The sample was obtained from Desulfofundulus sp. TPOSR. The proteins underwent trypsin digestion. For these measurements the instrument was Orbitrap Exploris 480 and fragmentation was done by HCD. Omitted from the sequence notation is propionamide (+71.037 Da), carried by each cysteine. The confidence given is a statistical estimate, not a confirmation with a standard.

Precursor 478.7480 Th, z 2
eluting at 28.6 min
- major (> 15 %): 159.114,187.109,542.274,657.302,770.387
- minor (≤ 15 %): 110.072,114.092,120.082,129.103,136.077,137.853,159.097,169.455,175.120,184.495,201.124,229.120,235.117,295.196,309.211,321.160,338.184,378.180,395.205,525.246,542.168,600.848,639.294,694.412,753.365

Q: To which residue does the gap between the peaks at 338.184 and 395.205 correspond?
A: The gap equals 57.021 and corresponds to glycine (G), which has a residue mass of 57.021.

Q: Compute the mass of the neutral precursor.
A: M = (m/z − 1.00728) × 2 = 955.481 Da.

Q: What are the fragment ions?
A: 159.114 is a2, 770.387 is y6, 542.274 is y4, 657.302 is y5, 187.109 is b2, 395.205 is y3, 120.082 is Imm-F, 175.120 is y1, 229.120 is ID internal, 201.124 is ID-CO internal, 378.180 is y3-NH3, 753.365 is y6-NH3, 338.184 is y2, 525.246 is y4-NH3, 136.077 is Imm-Y, 321.160 is y2-NH3, 639.294 is y5-H2O

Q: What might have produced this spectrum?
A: SVIDFGYR (99%)